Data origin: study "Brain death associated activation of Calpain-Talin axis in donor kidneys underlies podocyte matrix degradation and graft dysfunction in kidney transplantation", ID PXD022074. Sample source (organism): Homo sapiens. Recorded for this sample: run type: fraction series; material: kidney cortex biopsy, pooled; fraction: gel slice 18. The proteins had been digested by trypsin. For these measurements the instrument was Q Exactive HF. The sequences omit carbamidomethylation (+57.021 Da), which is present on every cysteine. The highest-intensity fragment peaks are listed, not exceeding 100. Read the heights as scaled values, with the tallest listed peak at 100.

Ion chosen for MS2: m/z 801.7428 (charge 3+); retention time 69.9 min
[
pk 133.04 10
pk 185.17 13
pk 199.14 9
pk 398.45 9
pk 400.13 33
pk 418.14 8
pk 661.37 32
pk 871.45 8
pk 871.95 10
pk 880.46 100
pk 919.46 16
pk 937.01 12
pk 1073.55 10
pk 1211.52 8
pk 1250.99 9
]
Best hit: EQCLLPPEDSRLWQYLLSR, very likely
Chemical formula: C107H167N29O32S | Theoretical neutral mass: 2402.2053 Da | From protein: Catechol O-methyltransferase domain-containing protein 1 (COMTD1, Q86VU5) | Position in protein: 43-61 | Order not shown by the fragments: E1-Q2, P6-D9, S10-R19
Peak labels: imm C(cam) = 133.04 | b3-18 = 400.13 | b3 = 418.14 | y10^2+ = 661.37 | y14-18^2+ = 871.45 | y14-17^2+ = 871.95 | y14^2+ = 880.46 | y15^2+ = 937.01 | y17^2+ = 1073.55